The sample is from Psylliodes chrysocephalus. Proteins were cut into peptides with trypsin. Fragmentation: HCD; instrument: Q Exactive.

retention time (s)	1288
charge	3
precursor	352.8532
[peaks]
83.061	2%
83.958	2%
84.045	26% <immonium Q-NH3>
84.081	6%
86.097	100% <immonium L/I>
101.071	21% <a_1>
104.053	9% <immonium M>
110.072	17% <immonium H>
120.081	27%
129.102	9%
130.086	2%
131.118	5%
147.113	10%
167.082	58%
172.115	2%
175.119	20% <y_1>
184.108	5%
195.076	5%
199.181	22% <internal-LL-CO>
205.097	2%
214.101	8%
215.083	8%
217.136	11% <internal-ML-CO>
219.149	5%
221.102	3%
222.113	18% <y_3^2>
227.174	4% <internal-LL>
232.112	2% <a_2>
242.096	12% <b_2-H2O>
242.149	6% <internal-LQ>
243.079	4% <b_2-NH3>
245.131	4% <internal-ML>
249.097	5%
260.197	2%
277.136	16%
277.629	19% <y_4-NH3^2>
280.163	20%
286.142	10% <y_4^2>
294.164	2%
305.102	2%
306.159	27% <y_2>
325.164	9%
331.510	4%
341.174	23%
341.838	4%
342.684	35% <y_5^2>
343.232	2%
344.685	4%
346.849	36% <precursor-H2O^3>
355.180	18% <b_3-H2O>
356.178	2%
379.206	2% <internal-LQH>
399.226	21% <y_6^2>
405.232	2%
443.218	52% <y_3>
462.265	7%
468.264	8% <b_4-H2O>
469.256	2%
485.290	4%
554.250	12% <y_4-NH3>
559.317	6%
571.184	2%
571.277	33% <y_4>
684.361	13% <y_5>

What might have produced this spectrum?
QMLLQHMR - near certain, 99%